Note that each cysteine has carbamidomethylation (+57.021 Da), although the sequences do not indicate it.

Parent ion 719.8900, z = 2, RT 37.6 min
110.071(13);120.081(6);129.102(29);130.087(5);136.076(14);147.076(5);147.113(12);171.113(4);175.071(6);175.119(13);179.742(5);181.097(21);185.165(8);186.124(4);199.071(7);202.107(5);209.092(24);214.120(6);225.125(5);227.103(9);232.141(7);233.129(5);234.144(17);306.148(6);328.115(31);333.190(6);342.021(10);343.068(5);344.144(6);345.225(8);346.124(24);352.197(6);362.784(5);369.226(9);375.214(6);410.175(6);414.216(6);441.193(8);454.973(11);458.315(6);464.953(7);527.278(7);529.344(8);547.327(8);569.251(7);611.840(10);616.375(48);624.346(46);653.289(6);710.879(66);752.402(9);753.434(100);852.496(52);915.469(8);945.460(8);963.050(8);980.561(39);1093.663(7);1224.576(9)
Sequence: ESELQVHSALLGR
Posterior probability: 0.90
Other possibilities: none in contention
Molecular formula: C61H103N19O21
Precursor error: +5.5 ppm
Bonds covered: 11 of 12
Taxon: Homo sapiens
Measured neutral mass: 1437.765 Da
Residues the ladder does not order: E1-S2
Fragment matches: 753.43 -> y7+, 710.88 -> precursor-H2O++, 852.50 -> y8+, 616.38 -> y6+, 980.56 -> y9+, 328.12 -> b3-H2O+, 346.12 -> b3+, 110.07 -> Imm-H, 175.12 -> y1+, 611.84 -> y11++, 529.34 -> y5+, 547.33 -> y10++, 345.23 -> y3+, 441.19 -> b4-H2O+, 569.25 -> b5-H2O+, 232.14 -> y2+, 1093.66 -> y10+, 199.07 -> b2-H2O+, 458.32 -> y4+, 171.11 -> internal LG

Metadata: Material from Homo sapiens was analysed. Proteins were subjected to digestion with trypsin. Frag. method: HCD.